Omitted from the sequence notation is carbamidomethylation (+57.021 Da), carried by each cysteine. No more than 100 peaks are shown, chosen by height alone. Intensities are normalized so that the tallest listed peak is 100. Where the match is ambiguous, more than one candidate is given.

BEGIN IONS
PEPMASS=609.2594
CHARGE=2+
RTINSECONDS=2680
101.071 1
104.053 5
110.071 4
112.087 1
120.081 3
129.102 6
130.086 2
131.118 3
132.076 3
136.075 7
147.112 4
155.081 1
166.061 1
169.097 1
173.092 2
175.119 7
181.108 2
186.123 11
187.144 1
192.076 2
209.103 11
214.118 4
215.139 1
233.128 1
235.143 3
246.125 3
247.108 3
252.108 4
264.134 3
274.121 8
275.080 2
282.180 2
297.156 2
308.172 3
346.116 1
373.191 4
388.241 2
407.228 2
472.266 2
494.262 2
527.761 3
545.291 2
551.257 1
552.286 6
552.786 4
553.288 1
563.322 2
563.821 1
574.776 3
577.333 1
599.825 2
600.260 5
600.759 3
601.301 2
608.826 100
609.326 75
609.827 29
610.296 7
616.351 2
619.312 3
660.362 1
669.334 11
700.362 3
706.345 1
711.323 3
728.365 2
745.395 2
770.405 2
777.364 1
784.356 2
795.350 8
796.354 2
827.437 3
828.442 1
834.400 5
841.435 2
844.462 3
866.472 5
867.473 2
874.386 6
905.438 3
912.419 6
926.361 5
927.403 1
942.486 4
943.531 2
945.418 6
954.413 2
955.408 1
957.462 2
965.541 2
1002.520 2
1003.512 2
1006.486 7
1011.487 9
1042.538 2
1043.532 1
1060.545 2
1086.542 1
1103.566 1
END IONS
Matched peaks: 147.112 [y1]; 407.228 [y3]; 494.262 [y4]; 795.350 [y7]; 129.102 [y1-H2O]; 130.086 [y1-NH3]; 274.121 [b2-H2O]; 101.071 [a1]; 264.134 [a2]; 600.260 [p-H2O 2+]; 104.053 [Imm-M]; 136.075 [Imm-Y]; 600.759 [p-H2O 2+ 13C]; 796.354 [y7 13C]
Candidates:
1. QYMGEDSPYK (90%)
Elemental formula: C53H76N12O19S
Precursor mass error: -2.3 ppm
Bonds covered: 4 of 9
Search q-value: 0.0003
Neutral mass: 1216.504 Da
Apparently also in the isolation window: GGHVTQFITTR (2+, m/z 608.83): 175.119 [y1]; 252.108 [b3]; 866.472 [y7]; 965.541 [y8]; 1042.538 [b10]

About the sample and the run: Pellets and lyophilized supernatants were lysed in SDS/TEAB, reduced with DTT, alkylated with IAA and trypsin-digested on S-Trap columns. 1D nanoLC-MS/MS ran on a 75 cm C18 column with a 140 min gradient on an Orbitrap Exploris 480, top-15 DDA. Digestion enzyme: trypsin. Which instrument and fragmentation? Orbitrap Exploris 480 and HCD.